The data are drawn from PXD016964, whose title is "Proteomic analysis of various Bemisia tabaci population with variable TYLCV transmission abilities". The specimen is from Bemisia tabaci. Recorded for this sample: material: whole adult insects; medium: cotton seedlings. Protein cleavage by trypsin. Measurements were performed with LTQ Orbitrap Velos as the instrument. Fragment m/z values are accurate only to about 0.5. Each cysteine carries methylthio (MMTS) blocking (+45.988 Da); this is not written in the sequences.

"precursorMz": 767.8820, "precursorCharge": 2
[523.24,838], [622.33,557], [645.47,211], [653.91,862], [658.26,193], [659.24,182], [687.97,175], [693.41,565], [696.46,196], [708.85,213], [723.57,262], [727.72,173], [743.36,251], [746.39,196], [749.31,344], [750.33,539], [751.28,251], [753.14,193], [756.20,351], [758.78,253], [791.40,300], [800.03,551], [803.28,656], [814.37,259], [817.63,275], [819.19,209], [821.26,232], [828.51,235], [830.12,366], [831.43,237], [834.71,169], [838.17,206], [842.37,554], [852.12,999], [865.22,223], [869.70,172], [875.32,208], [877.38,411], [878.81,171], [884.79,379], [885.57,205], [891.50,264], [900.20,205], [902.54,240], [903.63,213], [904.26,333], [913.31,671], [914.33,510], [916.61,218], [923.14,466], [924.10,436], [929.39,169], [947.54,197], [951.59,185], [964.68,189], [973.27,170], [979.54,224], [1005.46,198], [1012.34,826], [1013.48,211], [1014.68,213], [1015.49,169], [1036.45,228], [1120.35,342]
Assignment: DLWDQLAAVFDGGK (99%)
Mods: none; Elemental formula: C70H103N17O22; Monoisotopic mass: 1533.7464 Da; Precursor error: +2.0 ppm; Intensity explained: 33%; Bond coverage: 7 of 13; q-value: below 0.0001; Source protein: Threonylcarbamoyl-AMP synthase (BEMITA_LOCUS5473, A0A9P0A5X8); Precursor neutral mass: 1533.749 Da; Order taken from the database: D1-L2, L6-A7, F10-K14
Fragment ions: {"y5+": 523.24, "y6+": 622.33, "y12++": 653.91, "b5+": 658.26, "y7+": 693.41, "a6+": 743.36, "precursor-H2O++": 758.78, "b7+": 842.37, "y9+": 877.38, "b8+": 913.31, "y10+": 1005.46, "b9+": 1012.34, "b9+ isotope": 1013.48, "y11+": 1120.35}